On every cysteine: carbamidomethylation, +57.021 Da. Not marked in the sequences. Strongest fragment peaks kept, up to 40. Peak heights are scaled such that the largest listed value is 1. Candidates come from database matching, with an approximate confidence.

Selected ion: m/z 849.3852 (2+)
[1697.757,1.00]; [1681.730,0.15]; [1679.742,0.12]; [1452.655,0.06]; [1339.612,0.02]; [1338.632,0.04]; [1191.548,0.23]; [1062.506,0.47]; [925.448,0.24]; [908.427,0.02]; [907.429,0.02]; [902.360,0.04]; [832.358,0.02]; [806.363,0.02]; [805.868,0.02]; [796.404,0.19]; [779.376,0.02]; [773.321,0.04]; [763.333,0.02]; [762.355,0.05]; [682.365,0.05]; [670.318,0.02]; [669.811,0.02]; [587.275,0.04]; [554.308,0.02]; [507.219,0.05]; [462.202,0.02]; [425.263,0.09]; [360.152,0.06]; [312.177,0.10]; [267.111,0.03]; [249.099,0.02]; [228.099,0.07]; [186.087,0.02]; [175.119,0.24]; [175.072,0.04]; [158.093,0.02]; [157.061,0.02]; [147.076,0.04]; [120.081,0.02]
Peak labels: y1 at 175.119, y2 at 312.177, y3 at 425.263, y4 at 554.308, y5 at 682.365, y6 at 796.404, y7 at 925.448, y8 at 1062.506, y9 at 1191.548, y10 at 1338.632, y10(2+) at 669.811, y11 at 1452.655, y12(2+) at 762.355, y13(2+) at 805.868, b2 at 175.072, b4 at 360.152, b5 at 507.219, b7 at 773.321, b8 at 902.360, y1-NH3 at 158.093, y6-NH3 at 779.376, y7-H2O at 907.429, y7-NH3 at 908.427, y9-H2O(2+) at 587.275, b2-H2O at 157.061, b3-H2O at 228.099, a2 at 147.076, precursor at 1697.757, int. AN at 186.087, int. EH-H2O at 249.099, int. EH at 267.111, int. ANFE at 462.202, imm F at 120.081, y10(2+) M+1 at 670.318, y13(2+) M+1 at 806.363
Proposed sequence: SSANFEHENQELHR [0.99]
Mods: none
Chemical formula: C70H104N24O26
Calculated mass: 1696.7554 Da
Matched intensity: 91%
Bonds covered: 13 of 13
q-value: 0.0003
Protein: CEP250 coiled coil domain-containing protein (NEMVEDRAFT_v1g165346, A7S1K9)
Protein positions: 412-425
Species: Nematostella vectensis

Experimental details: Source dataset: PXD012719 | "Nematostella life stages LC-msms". Sample from Nematostella vectensis. Peptides were produced with trypsin as the protease. Note that the instrument was Q Exactive. These are deconvoluted peaks, so an ion of higher charge, the precursor included, can appear at its 1+ m/z.